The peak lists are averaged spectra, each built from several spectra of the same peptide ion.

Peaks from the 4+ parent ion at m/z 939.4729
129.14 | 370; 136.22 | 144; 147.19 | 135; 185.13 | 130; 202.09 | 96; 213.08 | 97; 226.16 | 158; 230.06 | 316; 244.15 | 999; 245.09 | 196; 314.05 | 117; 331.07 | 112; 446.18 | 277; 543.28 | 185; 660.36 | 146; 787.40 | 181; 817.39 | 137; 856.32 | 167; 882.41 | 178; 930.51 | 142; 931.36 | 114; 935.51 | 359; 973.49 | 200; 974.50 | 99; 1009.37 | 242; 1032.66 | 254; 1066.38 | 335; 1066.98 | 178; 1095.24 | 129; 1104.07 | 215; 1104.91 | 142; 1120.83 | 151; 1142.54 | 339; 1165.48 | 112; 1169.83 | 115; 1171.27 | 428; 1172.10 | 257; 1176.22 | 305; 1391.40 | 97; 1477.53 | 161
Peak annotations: y1-H2O+ = 129.14 | imm. Y = 136.22 | y1+ = 147.19 | a2+ = 202.09 | b2-NH3+ = 213.08 | y2-H2O+ = 226.16 | b2+ = 230.06 | y2+ = 244.15 | b3-NH3+ = 314.05 | b3+ = 331.07 | y4+ or b4+ = 446.18 | y5+ = 543.28 | b6+ = 660.36 | y7+ = 787.40 | y16++ = 882.41 | y9+ = 973.49 | y9+ isotope = 974.50 | y28+++ = 1032.66 | y29+++ = 1066.38 | y30+++ or b30+++ = 1104.07 | y20++ = 1120.83 | y31+++ = 1142.54 | b32+++ = 1171.27 | y32+++ = 1176.22
Candidate peptides:
* NDTDLTASDLKELVGQYKEVYLSAKGEPFPSDPK, 0.90
Molecular formula: C167H260N40O58 | Calculated mass: 3753.8625 Da | Matched intensity: 69% | Source protein: Pyruvate, phosphate dikinase 1, chloroplastic (PPDK1, P11155) | Taxon: Zea mays | Order not shown by the fragments: N1-D2, D4-L5, A7-V14, G15-K18, E19-K25, G26-E27, P28-F29, P30-D32

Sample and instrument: Sample origin: Zea mays. Frag. method: HCD. The fragment scans are low resolution (about ±0.5 m/z).